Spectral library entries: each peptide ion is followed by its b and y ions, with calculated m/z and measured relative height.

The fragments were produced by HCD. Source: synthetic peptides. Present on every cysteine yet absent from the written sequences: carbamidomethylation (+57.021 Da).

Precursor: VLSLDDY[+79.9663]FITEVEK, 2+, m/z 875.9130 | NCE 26
<peaks>
147.113 (80) = y1
213.160 (599) = b2
276.155 (210) = y2
300.192 (410) = b3
375.224 (160) = y3
504.266 (210) = y4
605.314 (430) = y5
669.779 (200) = y10^2+
718.398 (100) = y6
726.321 (250) = y11^2+
769.837 (659) = y12^2+
826.379 (360) = y13^2+
865.467 (250) = y7
1033.428 (80) = b8
1108.496 (240) = y8
1223.523 (400) = y9
1338.550 (999) = y10
1451.634 (210) = y11
1538.666 (709) = y12
</peaks>

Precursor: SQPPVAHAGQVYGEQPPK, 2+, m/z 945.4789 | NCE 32
<peaks>
147.113 (40) = y1
216.098 (260) = b2
244.166 (180) = y2
313.151 (30) = b3
341.218 (969) = y3
469.277 (50) = y4
580.309 (20) = b6
655.341 (50) = y6
655.828 (40) = y12^2+
691.347 (20) = y13^2+
717.368 (50) = b7
740.881 (10) = y14^2+
788.405 (40) = b8
789.407 (70) = y15^2+
818.404 (50) = y7
837.934 (999) = y16^2+
917.473 (20) = y8
973.485 (20) = b10
1045.531 (10) = y9
1072.553 (40) = b11
1102.553 (90) = y10
1173.590 (90) = y11
1235.617 (30) = b12
1292.638 (10) = b13
1310.649 (110) = y12
1381.686 (70) = y13
1421.681 (40) = b14
1549.739 (110) = b15
1577.807 (50) = y15
1674.860 (40) = y16
</peaks>

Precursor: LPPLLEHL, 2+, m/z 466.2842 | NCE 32
<peaks>
132.102 (120) = y1
211.144 (360) = b2
269.161 (529) = y2
361.216 (370) = y6^2+
398.203 (210) = y3
409.742 (889) = y7^2+
511.287 (150) = y4
624.372 (100) = y5
721.424 (999) = y6
818.477 (110) = y7
</peaks>

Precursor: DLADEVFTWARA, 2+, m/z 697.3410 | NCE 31
<peaks>
229.118 (689) = b2
246.156 (90) = y2
300.155 (210) = b3
317.193 (110) = y3
415.182 (200) = b4
503.272 (230) = y4
544.225 (190) = b5
604.320 (410) = y5
643.293 (60) = b6
751.389 (999) = y6
850.457 (450) = y7
979.500 (230) = y8
1094.526 (460) = y9
1165.564 (400) = y10
</peaks>

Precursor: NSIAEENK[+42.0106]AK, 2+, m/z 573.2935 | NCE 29
<peaks>
147.113 (30) = y1
202.082 (260) = b2
218.150 (30) = y2
315.166 (230) = b3
316.174 (20) = y5^2+
386.203 (40) = b4
388.255 (40) = y3
416.214 (20) = y7^2+
472.756 (30) = y8^2+
502.298 (90) = y4
631.341 (150) = y5
760.384 (320) = y6
831.421 (999) = y7
944.505 (190) = y8
1031.537 (20) = y9
</peaks>

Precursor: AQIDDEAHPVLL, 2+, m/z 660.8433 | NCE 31
<peaks>
132.102 (40) = y1
200.103 (999) = b2
245.186 (100) = y2
313.187 (60) = b3
441.307 (170) = y4
578.366 (70) = y5
649.403 (50) = y6
880.380 (40) = b8
893.473 (110) = y8
977.432 (20) = b9
1008.500 (400) = y9
1076.501 (50) = b10
1121.584 (549) = y10
1189.585 (10) = b11
</peaks>

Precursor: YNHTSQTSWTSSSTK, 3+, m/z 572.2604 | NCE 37
<peaks>
147.113 (260) = y1
248.160 (270) = y2
335.193 (210) = y3
415.172 (240) = b3
422.225 (200) = y4
509.257 (669) = y5
516.220 (160) = b4
603.252 (90) = b5
610.304 (999) = y6
731.311 (140) = b6
796.384 (450) = y7
832.358 (70) = b7
883.416 (240) = y8
919.390 (50) = b8
984.463 (50) = y9
</peaks>

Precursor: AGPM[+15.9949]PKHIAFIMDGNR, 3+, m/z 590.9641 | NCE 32
<peaks>
129.066 (50) = b2
175.119 (100) = y1
226.119 (100) = b3
296.629 (20) = y5^2+
346.183 (609) = y3
353.171 (20) = y6^2+
368.184 (150) = b7^2+
373.154 (120) = b4
424.726 (260) = b8^2+
426.705 (10) = y7^2+
460.245 (410) = b9^2+
461.210 (380) = y4
533.779 (280) = b10^2+
587.295 (70) = y10^2+
590.321 (60) = b11^2+
592.251 (999) = y5
598.302 (30) = b6
651.343 (20) = y11^2+
699.869 (100) = y12^2+
705.335 (470) = y6
713.354 (10) = b13^2+
735.361 (170) = b7
773.387 (20) = y13^2+
821.913 (20) = y14^2+
848.445 (60) = b8
850.424 (20) = y15^2+
852.403 (599) = y7
919.482 (60) = b9
923.440 (420) = y8
1036.524 (60) = y9
1066.550 (40) = b10
1173.583 (30) = y10
1398.731 (10) = y12
</peaks>

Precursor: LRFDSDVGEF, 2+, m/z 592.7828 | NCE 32
<peaks>
166.086 (669) = y1
270.192 (30) = b2
295.129 (40) = y2
352.150 (20) = y3
367.677 (20) = b6^2+
417.211 (20) = b7^2+
445.722 (10) = b8^2+
510.243 (10) = b9^2+
532.288 (100) = b4
619.320 (20) = b5
734.347 (999) = b6
833.415 (270) = b7
890.437 (599) = b8
1019.479 (539) = b9
</peaks>

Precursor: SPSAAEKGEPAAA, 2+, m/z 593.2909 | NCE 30
<peaks>
161.092 (859) = y2
185.092 (879) = b2
272.124 (300) = b3
329.182 (879) = y4
343.161 (310) = b4
414.198 (270) = b5
477.730 (450) = b10^2+
513.249 (999) = b11^2+
515.246 (140) = y6
543.241 (200) = b6
548.767 (719) = b12^2+
549.775 (460) = y12^2+
643.341 (260) = y7
671.336 (160) = b7
728.357 (120) = b8
772.384 (340) = y8
843.421 (559) = y9
857.400 (849) = b9
914.458 (200) = y10
1001.490 (629) = y11
1025.490 (569) = b11
</peaks>